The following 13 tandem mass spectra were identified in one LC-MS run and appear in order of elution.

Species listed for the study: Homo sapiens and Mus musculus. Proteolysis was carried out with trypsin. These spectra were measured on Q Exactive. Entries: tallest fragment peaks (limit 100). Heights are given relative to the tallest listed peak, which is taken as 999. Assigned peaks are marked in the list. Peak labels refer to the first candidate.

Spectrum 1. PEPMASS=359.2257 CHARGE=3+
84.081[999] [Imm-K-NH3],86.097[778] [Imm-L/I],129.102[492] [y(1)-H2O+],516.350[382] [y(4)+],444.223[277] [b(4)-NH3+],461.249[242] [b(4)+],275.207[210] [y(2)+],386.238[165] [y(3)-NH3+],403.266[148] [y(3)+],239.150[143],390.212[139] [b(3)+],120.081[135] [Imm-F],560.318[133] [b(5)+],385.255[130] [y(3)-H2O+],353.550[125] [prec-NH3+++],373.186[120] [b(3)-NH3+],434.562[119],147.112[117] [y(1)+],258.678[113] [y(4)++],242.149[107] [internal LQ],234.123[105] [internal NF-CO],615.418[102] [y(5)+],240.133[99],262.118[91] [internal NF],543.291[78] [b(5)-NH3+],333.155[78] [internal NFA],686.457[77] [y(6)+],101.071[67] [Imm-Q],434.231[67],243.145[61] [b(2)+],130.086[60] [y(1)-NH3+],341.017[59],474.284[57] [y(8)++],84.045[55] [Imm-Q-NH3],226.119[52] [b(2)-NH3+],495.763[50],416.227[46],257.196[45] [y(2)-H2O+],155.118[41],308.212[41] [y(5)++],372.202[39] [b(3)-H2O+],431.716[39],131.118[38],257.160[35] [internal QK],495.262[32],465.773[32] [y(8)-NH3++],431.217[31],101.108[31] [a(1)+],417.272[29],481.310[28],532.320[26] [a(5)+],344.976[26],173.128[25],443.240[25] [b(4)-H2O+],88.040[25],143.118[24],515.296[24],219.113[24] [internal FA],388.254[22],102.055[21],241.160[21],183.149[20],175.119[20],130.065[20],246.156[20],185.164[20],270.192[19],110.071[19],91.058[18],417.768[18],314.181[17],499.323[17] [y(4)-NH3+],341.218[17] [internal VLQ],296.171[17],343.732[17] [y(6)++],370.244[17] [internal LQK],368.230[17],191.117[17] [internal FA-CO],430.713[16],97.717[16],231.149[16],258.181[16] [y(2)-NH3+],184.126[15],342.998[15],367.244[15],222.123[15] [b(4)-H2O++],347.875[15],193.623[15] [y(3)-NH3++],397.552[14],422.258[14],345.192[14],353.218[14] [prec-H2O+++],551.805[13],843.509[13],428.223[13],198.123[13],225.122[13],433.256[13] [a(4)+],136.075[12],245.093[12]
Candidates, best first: {"KNFAVLQKK": 0.99}
Theoretical neutral mass: 1074.6550 Da | Precursor mass error: +0.3 ppm | Measured neutral mass: 1074.655 Da | Order taken from the database: none

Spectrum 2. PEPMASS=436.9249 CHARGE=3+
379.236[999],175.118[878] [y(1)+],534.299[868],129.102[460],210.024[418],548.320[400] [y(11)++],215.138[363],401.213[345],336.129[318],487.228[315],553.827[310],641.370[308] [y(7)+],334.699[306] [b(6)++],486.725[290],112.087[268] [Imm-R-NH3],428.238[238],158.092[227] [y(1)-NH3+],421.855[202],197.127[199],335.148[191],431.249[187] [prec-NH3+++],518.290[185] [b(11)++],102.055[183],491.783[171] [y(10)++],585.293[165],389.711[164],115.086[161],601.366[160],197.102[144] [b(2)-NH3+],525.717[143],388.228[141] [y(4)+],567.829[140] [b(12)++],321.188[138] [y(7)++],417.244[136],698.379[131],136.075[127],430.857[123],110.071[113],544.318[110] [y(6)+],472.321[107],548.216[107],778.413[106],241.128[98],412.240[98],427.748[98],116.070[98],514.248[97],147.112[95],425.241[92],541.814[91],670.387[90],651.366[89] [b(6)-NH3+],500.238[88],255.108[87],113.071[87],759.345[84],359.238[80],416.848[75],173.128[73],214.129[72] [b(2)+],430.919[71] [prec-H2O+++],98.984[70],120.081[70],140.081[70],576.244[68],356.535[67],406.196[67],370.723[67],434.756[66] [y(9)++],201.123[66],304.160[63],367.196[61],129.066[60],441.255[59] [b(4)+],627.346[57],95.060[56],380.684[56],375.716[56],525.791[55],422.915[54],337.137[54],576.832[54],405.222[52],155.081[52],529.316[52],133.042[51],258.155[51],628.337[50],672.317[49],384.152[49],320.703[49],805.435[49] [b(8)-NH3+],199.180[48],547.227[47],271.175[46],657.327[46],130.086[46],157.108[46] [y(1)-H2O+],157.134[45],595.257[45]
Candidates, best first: {"GRLNARPGVGGVR": 0.99}
Theoretical neutral mass: 1307.7534 Da | Precursor mass error: -0.4 ppm | Measured neutral mass: 1307.753 Da | Order taken from the database: G1-R2, A5-R6, G8-V9

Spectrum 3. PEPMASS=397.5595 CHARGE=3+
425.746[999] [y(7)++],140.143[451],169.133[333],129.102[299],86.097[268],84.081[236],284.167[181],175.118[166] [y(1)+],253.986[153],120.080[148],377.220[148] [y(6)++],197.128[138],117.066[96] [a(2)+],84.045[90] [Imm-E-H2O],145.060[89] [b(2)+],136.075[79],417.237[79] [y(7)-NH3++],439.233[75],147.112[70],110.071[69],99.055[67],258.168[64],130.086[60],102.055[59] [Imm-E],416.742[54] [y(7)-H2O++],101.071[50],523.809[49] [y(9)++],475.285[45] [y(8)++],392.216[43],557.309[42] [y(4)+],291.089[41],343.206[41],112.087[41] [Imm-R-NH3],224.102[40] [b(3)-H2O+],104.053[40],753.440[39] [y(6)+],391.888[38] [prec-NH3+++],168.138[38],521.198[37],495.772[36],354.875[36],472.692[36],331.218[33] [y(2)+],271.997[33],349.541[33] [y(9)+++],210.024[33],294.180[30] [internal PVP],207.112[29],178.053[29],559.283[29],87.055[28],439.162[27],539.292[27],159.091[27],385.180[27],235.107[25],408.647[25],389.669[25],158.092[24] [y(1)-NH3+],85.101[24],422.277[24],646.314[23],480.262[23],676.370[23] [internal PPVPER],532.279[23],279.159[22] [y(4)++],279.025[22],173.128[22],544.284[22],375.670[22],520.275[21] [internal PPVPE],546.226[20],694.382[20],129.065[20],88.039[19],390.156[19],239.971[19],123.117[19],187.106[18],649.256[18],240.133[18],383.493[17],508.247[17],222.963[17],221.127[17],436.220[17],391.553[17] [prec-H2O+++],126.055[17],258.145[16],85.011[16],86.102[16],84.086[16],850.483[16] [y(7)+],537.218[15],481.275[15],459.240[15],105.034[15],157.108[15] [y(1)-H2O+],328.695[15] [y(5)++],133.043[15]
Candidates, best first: {"GSPVPPVPERR": 0.99}
Theoretical neutral mass: 1189.6568 Da | Precursor mass error: -0.1 ppm | Measured neutral mass: 1189.657 Da | Order taken from the database: G1-S2, P8-E9

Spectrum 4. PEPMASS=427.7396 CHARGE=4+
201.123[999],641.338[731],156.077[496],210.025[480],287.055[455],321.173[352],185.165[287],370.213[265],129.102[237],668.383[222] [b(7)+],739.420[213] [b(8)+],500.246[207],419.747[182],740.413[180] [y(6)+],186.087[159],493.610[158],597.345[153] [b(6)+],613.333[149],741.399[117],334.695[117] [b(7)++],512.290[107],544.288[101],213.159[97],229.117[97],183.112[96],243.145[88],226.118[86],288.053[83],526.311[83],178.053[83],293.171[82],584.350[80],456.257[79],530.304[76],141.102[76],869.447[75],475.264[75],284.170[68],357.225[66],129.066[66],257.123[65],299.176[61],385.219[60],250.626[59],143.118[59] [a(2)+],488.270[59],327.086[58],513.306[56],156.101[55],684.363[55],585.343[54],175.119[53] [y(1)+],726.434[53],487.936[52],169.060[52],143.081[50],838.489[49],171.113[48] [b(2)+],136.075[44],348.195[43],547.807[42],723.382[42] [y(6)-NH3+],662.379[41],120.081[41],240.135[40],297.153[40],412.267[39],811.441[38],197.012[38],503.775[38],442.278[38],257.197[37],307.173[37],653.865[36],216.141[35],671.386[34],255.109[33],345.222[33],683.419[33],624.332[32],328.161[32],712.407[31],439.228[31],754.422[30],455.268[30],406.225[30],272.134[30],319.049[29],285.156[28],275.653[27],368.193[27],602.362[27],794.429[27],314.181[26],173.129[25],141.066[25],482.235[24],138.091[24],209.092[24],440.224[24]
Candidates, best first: {"VAQAARAAAASPPSRQR": 0.90}
Theoretical neutral mass: 1706.9288 Da | Precursor mass error: +0.3 ppm | Measured neutral mass: 1706.929 Da | Order taken from the database: V1-A2, Q3-R6, A9-S11, P12-Q16

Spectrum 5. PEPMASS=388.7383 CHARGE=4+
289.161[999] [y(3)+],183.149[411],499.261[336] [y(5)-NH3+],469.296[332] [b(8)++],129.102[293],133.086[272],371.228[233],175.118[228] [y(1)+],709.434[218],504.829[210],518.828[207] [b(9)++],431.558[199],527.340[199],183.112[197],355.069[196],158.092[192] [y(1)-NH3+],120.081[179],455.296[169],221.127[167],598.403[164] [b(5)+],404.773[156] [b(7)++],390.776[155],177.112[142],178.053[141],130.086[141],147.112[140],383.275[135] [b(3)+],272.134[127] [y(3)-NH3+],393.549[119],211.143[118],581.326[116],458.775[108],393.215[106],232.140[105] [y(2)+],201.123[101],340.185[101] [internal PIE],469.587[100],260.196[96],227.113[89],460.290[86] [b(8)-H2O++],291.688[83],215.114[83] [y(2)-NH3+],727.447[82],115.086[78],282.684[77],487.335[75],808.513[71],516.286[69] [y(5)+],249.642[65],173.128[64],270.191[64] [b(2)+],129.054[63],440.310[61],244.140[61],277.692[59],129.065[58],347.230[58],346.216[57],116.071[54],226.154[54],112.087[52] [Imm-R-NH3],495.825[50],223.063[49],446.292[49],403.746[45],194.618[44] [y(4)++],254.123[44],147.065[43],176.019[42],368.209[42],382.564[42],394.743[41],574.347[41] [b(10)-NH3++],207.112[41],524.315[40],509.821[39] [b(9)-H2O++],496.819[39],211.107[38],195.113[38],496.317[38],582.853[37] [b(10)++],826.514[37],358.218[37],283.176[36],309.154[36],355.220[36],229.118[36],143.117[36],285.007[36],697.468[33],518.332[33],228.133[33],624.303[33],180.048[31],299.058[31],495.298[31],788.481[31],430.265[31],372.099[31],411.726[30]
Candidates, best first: {"RILSKPIEVQVGGR": 0.99}
Theoretical neutral mass: 1550.9257 Da | Precursor mass error: -1.0 ppm | Measured neutral mass: 1550.924 Da | Order taken from the database: R1-I2, S4-K5, P6-I7

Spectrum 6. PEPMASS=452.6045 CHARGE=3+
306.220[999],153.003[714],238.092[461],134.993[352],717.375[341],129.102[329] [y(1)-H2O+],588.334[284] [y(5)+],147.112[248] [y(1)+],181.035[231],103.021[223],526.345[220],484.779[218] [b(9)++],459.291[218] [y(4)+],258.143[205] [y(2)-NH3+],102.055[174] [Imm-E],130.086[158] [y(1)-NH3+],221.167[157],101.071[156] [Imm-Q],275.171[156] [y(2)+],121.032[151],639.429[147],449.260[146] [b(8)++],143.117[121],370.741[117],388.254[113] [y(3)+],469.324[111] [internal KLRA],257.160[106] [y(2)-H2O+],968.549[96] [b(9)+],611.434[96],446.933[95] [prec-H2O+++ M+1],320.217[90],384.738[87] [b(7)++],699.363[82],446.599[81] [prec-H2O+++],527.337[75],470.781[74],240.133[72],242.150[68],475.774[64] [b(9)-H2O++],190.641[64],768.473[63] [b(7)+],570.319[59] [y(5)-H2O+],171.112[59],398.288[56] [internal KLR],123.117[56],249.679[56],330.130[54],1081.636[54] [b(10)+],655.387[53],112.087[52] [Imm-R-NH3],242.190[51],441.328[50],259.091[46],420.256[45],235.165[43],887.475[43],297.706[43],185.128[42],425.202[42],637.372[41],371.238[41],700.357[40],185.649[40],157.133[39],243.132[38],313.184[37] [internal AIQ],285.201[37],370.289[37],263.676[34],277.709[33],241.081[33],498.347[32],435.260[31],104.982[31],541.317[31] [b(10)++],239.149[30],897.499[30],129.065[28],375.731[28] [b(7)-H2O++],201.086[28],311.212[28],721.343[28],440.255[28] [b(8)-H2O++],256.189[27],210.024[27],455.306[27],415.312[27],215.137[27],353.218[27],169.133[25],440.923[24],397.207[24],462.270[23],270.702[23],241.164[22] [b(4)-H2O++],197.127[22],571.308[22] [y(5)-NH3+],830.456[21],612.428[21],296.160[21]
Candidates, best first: {"TKLRATPEAIQK": 0.90}
Theoretical neutral mass: 1354.7932 Da | Precursor mass error: -1.2 ppm | Measured neutral mass: 1354.792 Da | Order taken from the database: T1-P7

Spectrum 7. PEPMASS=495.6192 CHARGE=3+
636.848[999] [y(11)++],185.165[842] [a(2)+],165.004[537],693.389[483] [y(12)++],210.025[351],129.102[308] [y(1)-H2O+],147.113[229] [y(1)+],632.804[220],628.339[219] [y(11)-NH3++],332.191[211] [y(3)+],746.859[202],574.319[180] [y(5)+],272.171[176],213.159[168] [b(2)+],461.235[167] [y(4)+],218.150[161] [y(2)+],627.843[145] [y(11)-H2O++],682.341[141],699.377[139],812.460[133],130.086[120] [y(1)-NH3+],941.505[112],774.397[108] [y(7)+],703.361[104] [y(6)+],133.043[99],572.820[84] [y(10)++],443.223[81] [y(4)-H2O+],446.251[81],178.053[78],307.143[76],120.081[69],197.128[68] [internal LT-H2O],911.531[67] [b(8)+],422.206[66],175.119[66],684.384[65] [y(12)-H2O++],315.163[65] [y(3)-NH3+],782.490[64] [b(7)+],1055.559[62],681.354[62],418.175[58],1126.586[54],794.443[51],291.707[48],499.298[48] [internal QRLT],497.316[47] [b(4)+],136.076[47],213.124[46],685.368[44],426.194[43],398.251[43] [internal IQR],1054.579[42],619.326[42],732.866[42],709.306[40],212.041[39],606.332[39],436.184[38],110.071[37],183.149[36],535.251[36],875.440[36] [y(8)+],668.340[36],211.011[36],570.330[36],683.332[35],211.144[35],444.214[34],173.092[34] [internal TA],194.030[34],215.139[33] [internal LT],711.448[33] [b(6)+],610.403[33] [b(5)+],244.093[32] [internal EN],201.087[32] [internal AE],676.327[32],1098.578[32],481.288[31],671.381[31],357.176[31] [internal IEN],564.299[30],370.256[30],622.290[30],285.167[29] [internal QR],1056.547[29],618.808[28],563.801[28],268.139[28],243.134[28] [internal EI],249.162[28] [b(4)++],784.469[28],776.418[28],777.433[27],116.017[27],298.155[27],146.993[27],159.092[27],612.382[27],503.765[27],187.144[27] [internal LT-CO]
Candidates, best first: {"VIQRLTAEIENAK": 0.99}
Theoretical neutral mass: 1483.8358 Da | Precursor mass error: -0.0 ppm | Measured neutral mass: 1483.836 Da | Order taken from the database: none

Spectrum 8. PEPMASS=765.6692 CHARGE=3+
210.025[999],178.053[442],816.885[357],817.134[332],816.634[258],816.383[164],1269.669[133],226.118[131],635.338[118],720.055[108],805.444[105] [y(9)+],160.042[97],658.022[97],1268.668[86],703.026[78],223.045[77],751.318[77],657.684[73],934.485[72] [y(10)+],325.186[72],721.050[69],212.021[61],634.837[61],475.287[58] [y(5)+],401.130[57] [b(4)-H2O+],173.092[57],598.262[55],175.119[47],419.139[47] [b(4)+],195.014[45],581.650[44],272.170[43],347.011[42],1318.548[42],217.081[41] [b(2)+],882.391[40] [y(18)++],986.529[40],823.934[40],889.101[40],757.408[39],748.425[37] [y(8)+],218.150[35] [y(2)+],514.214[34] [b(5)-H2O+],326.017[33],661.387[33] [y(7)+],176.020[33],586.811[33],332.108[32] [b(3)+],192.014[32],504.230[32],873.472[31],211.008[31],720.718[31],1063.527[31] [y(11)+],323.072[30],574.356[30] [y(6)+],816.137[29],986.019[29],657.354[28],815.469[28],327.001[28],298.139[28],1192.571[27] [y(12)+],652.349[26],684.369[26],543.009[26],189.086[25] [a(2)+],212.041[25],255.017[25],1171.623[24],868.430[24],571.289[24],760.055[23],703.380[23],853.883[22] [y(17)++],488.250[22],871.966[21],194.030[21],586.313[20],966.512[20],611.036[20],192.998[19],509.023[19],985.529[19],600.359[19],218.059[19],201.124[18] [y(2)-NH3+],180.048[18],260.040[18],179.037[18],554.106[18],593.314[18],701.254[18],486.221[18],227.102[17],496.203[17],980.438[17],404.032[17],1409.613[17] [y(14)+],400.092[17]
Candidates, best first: {"SEDSIGPEAGC[Carbamidomethyl]EEEGSSVSGLAK": 0.90}
Theoretical neutral mass: 2293.9856 Da | Precursor mass error: +0.1 ppm | Measured neutral mass: 2293.986 Da | Order taken from the database: S1-E2, P7-A9, G10-C11, S19-L21, A22-K23

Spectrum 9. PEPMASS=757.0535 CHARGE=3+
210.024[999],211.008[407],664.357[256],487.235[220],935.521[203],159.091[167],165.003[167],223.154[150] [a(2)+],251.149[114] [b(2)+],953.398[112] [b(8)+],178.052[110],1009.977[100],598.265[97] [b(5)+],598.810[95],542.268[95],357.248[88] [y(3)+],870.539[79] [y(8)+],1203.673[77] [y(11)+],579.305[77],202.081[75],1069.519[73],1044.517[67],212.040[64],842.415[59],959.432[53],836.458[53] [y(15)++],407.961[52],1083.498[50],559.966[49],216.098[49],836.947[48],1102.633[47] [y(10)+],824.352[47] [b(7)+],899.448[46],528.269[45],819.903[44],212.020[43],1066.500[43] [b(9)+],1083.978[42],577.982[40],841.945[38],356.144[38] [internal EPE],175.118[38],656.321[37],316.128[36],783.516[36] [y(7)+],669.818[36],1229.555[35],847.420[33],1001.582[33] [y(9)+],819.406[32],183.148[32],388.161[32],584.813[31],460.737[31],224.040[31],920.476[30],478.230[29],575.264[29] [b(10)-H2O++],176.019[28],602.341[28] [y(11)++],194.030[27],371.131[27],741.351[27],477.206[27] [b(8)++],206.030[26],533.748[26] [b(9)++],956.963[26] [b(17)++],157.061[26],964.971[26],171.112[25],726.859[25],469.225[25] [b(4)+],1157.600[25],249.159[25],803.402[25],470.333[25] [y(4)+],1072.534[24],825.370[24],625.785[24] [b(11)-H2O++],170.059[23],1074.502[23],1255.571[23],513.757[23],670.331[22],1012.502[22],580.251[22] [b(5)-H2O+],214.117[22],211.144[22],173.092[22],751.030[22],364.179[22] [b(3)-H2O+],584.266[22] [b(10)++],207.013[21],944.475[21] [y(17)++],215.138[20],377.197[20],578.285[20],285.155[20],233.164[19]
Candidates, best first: {"HIMSEPEEITTMSGQKLPLK": 0.90}
Theoretical neutral mass: 2268.1494 Da | Precursor mass error: -4.7 ppm | Measured neutral mass: 2268.139 Da | Order taken from the database: H1-I2, P6-E7, G14-K16, P18-K20

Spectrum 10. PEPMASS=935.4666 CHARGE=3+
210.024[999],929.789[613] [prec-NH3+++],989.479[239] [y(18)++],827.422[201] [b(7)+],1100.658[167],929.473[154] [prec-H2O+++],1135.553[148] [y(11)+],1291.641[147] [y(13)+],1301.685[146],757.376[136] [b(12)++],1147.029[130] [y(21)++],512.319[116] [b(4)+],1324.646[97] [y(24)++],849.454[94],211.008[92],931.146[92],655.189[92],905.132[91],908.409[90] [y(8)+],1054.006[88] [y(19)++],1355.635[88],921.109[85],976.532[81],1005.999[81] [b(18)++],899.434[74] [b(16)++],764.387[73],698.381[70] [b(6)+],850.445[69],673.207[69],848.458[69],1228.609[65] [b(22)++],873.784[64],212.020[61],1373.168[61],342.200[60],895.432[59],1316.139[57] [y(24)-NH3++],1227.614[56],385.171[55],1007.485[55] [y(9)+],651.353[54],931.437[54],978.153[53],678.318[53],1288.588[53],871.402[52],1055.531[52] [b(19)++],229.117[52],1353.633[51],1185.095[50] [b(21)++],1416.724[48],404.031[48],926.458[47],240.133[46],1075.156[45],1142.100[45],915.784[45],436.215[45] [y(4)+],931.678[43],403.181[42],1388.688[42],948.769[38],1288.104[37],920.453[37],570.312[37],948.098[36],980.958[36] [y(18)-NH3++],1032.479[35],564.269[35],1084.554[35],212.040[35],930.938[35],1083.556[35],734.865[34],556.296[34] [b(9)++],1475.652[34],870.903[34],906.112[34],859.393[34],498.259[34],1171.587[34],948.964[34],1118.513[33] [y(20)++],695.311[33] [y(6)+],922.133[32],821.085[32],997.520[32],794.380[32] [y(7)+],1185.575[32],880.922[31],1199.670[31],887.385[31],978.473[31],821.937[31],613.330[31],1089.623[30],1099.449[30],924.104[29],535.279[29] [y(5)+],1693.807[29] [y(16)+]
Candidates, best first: {"RLLEGEEQRLC[Carbamidomethyl]EGVGAVNVC[Carbamidomethyl]VSSSR": 0.99}
Theoretical neutral mass: 2803.3705 Da | Precursor mass error: +2.7 ppm | Measured neutral mass: 2803.378 Da | Order taken from the database: L2-E4, Q8-R9, L10-E12, G13-V14, G15-A16, S23-R25

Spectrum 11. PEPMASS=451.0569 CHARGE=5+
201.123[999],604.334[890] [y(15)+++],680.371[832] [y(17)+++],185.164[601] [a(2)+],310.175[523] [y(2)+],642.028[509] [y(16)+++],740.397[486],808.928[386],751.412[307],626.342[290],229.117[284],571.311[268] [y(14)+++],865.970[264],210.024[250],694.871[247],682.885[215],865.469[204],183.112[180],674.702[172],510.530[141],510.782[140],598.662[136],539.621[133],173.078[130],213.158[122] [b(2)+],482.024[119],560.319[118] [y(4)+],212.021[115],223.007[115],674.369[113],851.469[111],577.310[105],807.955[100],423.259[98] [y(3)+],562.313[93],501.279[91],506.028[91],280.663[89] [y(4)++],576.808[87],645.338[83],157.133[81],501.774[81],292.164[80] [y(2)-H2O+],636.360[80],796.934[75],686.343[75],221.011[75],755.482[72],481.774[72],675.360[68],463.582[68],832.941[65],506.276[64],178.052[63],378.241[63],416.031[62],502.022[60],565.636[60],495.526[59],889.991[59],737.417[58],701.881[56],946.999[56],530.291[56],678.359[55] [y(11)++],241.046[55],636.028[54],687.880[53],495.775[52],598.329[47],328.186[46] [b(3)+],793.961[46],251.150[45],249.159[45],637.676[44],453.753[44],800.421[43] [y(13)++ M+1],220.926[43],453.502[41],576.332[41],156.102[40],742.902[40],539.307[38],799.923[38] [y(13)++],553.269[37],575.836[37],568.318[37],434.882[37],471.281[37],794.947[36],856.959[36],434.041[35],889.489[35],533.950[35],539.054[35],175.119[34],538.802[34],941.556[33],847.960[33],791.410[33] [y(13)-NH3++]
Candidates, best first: {"VLDLVLRSPARDQLDHIYK": 0.99}
Theoretical neutral mass: 2250.2485 Da | Precursor mass error: -0.1 ppm | Measured neutral mass: 2250.248 Da | Order taken from the database: V1-L2, R7-S8, P9-D15, Y18-K19

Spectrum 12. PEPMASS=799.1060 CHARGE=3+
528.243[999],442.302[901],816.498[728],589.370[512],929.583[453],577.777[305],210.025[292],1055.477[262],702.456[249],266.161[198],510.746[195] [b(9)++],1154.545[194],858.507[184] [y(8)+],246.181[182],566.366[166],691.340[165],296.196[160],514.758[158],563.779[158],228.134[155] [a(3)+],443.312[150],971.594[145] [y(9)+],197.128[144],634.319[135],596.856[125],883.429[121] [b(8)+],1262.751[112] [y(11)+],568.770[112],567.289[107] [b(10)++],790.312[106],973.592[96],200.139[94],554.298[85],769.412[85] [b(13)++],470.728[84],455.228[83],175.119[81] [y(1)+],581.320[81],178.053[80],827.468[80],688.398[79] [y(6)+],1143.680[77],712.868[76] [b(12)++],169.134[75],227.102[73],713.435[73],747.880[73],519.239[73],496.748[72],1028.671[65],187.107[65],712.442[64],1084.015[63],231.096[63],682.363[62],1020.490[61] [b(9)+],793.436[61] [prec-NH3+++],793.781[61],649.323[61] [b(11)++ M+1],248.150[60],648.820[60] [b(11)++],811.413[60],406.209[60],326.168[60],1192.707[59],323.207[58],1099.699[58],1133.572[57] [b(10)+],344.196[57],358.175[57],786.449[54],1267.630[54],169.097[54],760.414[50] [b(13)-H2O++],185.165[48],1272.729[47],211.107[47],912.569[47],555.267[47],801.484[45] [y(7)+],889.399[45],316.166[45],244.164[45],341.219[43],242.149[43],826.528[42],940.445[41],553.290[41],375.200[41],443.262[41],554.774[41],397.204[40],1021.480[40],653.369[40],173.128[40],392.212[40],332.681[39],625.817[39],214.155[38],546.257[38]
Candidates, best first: {"SPARDQLDHIYKIGIGELITR": 0.90}
Theoretical neutral mass: 2394.3019 Da | Precursor mass error: -2.4 ppm | Measured neutral mass: 2394.296 Da | Order taken from the database: S1-D8, G16-T20

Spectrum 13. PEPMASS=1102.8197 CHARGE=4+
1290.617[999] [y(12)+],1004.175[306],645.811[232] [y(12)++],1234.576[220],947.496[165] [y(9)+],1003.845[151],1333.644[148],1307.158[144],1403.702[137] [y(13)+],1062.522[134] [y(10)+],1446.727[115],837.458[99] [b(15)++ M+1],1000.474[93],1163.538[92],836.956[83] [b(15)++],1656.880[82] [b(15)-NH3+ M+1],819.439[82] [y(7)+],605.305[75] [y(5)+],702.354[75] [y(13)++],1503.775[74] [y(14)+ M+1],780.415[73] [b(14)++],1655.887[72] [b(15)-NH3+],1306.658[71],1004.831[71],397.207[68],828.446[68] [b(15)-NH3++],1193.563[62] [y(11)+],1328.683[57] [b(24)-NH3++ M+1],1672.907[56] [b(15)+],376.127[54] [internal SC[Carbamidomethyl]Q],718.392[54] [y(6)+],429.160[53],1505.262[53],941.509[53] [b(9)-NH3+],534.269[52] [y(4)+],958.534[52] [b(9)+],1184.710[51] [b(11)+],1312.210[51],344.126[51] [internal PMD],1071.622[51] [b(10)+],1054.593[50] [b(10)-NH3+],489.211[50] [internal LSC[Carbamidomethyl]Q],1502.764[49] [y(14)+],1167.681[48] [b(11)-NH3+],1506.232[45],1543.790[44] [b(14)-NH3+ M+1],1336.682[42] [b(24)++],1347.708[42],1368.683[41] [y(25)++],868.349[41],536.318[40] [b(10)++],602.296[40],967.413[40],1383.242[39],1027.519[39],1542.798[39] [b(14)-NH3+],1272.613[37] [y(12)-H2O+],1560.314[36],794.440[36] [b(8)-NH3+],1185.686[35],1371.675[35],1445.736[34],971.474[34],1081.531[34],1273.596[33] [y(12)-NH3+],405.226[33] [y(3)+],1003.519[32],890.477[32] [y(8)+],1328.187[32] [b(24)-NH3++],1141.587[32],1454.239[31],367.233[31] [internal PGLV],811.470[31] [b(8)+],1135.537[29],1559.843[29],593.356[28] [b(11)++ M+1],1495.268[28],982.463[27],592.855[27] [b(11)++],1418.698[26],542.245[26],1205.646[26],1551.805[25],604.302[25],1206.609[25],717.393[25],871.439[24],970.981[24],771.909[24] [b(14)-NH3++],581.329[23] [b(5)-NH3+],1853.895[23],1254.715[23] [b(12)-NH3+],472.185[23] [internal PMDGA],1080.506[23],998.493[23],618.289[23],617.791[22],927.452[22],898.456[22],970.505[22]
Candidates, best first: {"QLLKDAAAFLLSC[Carbamidomethyl]QIPGLVKDC[Carbamidomethyl]TEYAVLPMDGATLAEVMR": 0.90}
Theoretical neutral mass: 4407.2351 Da | Precursor mass error: +3.3 ppm | Measured neutral mass: 4407.250 Da | Order taken from the database: Q1-A8, S12-Q14, P16-E24, Y25-A26, V38-R40